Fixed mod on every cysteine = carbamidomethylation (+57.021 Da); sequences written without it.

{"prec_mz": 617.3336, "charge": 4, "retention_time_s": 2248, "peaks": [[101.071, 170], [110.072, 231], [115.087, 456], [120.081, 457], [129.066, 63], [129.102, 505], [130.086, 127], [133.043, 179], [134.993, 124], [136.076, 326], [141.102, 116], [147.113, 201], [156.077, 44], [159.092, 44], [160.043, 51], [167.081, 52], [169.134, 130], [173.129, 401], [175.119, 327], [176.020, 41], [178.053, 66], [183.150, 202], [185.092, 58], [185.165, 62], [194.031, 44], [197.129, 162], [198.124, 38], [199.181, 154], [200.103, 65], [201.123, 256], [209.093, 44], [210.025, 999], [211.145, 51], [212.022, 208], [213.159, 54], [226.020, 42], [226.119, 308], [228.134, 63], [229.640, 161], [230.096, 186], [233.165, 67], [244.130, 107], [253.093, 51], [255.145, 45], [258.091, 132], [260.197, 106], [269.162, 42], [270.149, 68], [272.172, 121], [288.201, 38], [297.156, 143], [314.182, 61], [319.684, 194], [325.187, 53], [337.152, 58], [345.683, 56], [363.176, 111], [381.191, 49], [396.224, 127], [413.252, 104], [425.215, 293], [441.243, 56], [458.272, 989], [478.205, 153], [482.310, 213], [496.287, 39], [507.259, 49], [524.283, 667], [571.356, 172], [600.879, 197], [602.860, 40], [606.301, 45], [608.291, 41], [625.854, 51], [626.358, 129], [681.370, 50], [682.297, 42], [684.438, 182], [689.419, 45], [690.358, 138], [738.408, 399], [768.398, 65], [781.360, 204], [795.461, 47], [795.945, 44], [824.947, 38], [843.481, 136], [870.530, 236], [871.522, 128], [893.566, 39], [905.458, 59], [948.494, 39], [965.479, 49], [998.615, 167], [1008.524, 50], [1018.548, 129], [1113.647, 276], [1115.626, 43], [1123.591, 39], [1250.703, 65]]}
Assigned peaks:
imm(Q)	101.071
imm(H)	110.072
imm(C(cam))	133.043
imm(W)	159.092
a2	169.134
y1	175.119
b2	197.129
AGA internal	200.103
PAG internal	226.119
y4++	229.640
AQP internal	297.156
b4	325.187
PQH internal	363.176
HN[Deamidated]K internal	381.191
b5	396.224
WLI internal	413.252
PAGAQ internal	425.215
y4-NH3	441.243
y4	458.272
PQHN[Deamidated] internal	478.205
a6	496.287
b6-NH3	507.259
b6	524.283
y5	571.356
PQHN[Deamidated]K internal	606.301
y10++	625.854
y11-NH3++	681.370
y6	684.438
y12++	738.408
b8	781.360
y14++	843.481
y7	870.530
b17++	948.494
y8	998.615
y9	1113.647
y10	1250.703
Suggested sequence: VPAGAQPCPLPQHN[Deamidated]KWLIPVSR (prob. 0.99)
Modifications: deamidation on N14
Formula: C112H176N32O29S
Explained intensity: 45%
Protein match: Nuclear pore membrane glycoprotein 210-like (NUP210L, Q5VU65)
Species: Homo sapiens
Neutral mass: 2465.305 Da
Order taken from the database: V1-P2, A3-G4, P7-C8, P9-L10, P11-Q12, P19-S21

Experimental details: Origin (species): Homo sapiens. The sample: material: ejaculated spermatozoa. Digestion protease: trypsin. Fragmentation technique: HCD.